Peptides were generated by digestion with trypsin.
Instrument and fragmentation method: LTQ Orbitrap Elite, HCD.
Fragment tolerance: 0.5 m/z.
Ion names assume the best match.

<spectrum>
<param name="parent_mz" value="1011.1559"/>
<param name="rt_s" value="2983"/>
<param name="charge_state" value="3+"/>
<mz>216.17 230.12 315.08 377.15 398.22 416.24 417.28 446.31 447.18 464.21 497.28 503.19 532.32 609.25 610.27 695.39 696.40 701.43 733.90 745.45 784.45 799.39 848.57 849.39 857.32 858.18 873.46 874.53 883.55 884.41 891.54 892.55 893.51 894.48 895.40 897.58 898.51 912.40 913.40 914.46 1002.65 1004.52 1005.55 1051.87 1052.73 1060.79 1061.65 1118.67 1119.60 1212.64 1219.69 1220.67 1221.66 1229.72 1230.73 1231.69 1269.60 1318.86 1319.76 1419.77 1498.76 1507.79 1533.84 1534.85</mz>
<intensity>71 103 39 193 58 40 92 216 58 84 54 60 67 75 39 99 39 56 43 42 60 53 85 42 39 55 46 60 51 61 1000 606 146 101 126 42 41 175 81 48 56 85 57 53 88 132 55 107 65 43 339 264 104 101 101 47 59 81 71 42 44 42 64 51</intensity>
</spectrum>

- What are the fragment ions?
  417.28 [y4], 532.32 [y5], 695.39 [y6], 891.54 [y8], 1004.52 [y9], 1118.67 [y10], 1219.69 [y11], 1318.86 [y12], 1419.77 [y13], 1533.84 [y14], 1060.79 [y20++], 230.12 [b2], 377.15 [b3], 464.21 [b4], 799.39 [b7], 912.40 [b8], 1498.76 [b14], 873.46 [y8-H2O], 874.53 [y8-NH3], 609.25 [b5-H2O], 895.40 [b8-NH3], 848.57 [b16-H2O++], 884.41 [a8], 446.31 [y8++ or b4-H2O], 696.40 [y6 13C], 892.55 [y8 13C], 913.40 [b8 13C], 1220.67 [y11 13C], 1319.76 [y12 13C], 1534.85 [y14 13C]

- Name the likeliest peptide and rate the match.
  NDFSYDGLPTTSTVNTVTNIPVYDNGVK, probability 99%